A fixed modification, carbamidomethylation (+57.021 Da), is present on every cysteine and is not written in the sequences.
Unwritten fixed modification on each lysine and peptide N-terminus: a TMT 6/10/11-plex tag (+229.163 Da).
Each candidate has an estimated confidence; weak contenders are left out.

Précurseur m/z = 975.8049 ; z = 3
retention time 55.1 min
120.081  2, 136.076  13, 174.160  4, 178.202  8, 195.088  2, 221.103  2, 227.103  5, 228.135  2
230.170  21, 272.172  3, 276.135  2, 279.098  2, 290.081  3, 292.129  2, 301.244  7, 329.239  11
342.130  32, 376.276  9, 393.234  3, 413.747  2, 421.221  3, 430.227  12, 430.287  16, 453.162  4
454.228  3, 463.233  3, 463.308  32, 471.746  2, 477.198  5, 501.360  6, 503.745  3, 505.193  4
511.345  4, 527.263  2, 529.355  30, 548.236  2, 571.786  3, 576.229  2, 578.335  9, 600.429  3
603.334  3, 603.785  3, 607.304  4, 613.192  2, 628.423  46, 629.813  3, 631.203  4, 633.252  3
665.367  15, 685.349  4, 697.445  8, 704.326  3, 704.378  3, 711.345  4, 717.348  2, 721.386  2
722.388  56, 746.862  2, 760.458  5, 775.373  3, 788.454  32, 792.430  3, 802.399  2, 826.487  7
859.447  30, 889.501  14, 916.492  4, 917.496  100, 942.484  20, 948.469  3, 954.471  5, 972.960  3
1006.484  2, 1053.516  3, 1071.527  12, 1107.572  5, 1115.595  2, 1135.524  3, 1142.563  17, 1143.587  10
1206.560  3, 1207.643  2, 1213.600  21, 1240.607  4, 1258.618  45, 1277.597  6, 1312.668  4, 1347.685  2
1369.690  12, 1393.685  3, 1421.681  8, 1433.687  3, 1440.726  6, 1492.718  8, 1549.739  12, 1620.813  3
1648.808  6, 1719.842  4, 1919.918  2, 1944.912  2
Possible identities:
#1 VTVVCEPEDYAGVAAEM(ox)HGSDSK (confidence 0.99)
PTMs: oxidation on M17 | Calculated monoisotopic mass: 2924.3938 Da | Precursor mass error: -0.3 ppm | Explained intensity: 87% | Bonds covered: 21 of 22 | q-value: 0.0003 | Taxon: Mus musculus | Order not fixed by the main ion series: P7-E8
Peak assignments: imm(Y) = 136.076; internal HG = 195.088; internal EP = 227.103; internal AGV = 228.135; cleaved tag = 230.170; internal DY = 279.098; internal CE = 290.081; internal YAG = 292.129; a1 = 301.244; b1 = 329.239; internal PED = 342.130; y1 = 376.276; y6-H2O²⁺ = 421.221; y6²⁺ = 430.227; b2 = 430.287; y2 = 463.308; y7-CH4SO²⁺ = 471.746; a3 = 501.360; y7²⁺ = 503.745; internal PEDY = 505.193; b3-H2O = 511.345; b3 = 529.355; y9-CH4SO²⁺ = 571.786; internal PEDYA = 576.229; y3 = 578.335; a4 = 600.429; y9²⁺ = 603.785; b4 = 628.423; internal PEDYAG = 633.252; y4 = 665.367; y12-CH4SO²⁺ = 685.349; y5-H2O = 704.378; y12²⁺ = 717.348; y5 = 722.388; a5 = 760.458; b5 = 788.454; y6 = 859.447; a6 = 889.501; b6 = 917.496; y7-CH4SO = 942.484; parent-CH4SO³⁺ = 954.471; y7 = 1006.484; y8-CH4SO = 1071.527; a8 = 1115.595; y8 = 1135.524; y9-CH4SO = 1142.563; b8 = 1143.587; y9 = 1206.560; y10-CH4SO = 1213.600; b9-H2O = 1240.607; b9 = 1258.618; y10 = 1277.597; y11-CH4SO = 1312.668; y12-CH4SO = 1369.690; a10 = 1393.685; b10 = 1421.681; y12 = 1433.687; y13-CH4SO = 1440.726; b11 = 1492.718; b12 = 1549.739; a13 = 1620.813; b13 = 1648.808; b14 = 1719.842; b16 = 1919.918; y17-CH4SO = 1944.912

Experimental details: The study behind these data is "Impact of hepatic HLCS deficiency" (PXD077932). Derived from Mus musculus. Recorded for this sample: run type: fraction series; material: liver; genotype: Hlcs floxed; time: 24 h fasted; tmt mix: eGFP-injected control and iCre-injected Hlcs liver knockout; fraction: 18. The peptides result from digestion with trypsin. Acquisition: HCD on Orbitrap Fusion Lumos.